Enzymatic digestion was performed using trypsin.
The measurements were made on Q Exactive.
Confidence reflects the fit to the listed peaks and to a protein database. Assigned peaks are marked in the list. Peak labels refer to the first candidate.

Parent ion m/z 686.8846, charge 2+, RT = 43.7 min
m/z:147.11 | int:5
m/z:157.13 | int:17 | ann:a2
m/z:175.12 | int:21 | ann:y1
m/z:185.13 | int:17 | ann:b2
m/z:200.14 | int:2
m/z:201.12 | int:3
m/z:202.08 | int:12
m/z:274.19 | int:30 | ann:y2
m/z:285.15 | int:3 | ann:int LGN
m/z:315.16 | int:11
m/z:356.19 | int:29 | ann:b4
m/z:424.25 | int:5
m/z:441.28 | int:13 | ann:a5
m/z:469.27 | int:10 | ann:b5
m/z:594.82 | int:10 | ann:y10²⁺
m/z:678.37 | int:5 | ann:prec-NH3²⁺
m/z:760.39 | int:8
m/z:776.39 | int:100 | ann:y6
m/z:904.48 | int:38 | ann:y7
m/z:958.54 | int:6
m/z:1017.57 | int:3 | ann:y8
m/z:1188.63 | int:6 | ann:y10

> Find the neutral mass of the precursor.
First m/z − 1.00728, then × 2: 1371.755 Da.

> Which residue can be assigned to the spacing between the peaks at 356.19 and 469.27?
That is a gap of 113.08, so it matches leucine or isoleucine (L/I) (residue mass 113.08).

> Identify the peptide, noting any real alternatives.
1. ALGNIKPEFEVR [0.99]

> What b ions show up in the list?
b2, b4 and b5.

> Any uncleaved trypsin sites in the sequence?
None.

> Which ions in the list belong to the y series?
y1, y2, y6, y7, y8 and y10.